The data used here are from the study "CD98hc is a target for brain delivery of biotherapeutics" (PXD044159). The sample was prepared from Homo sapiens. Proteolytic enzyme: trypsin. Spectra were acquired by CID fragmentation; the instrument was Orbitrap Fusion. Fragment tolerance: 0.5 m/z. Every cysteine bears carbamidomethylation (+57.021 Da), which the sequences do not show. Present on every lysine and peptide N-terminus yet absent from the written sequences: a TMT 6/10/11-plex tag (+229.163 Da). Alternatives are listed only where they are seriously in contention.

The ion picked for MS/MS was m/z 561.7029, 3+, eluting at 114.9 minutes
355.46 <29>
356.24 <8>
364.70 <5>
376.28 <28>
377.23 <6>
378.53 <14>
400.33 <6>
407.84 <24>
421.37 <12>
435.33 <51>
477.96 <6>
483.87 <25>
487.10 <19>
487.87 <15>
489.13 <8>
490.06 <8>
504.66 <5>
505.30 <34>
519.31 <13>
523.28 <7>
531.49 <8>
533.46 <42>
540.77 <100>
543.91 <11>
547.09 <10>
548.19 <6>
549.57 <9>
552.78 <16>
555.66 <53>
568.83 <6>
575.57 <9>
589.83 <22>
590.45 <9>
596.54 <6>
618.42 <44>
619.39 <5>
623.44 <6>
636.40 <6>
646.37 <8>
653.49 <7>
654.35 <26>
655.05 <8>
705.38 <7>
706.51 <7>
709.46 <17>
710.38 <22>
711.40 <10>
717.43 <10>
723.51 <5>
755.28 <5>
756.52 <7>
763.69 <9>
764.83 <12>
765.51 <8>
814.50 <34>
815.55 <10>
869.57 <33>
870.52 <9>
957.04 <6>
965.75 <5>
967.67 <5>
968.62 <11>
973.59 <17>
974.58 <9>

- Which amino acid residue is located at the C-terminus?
  That is lysine (K).

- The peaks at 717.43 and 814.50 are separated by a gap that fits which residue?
  The separation is 97.07, consistent with proline (P) at residue mass 97.05.

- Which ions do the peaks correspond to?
    376.28 y_1
  377.23 y_1 13C
  407.84 y_5 2+
  435.33 b_6 2+
  483.87 b_7 2+
  505.30 y_2
  533.46 b_8 2+
  555.66 prec-H2O 3+
  589.83 b_9 2+
  618.42 y_3
  619.39 y_3 13C
  654.35 b_10 2+
  717.43 y_4
  756.52 b_5
  814.50 y_5
  815.55 y_5 13C
  869.57 b_6
  870.52 b_6 13C

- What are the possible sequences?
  {"RLGTVLPVIEK": "99%"}

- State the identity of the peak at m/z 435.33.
  m/z 435.33, ion b_6 2+, the first 6 residues (RLGTVL), charge 2+.

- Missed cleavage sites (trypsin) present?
  1, C-terminal to R1.

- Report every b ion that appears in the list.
  b5, b6, b7, b8, b9 and b10.

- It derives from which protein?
  Small subunit processome component 20 homolog (UTP20, O75691), residues 2402 to 2412.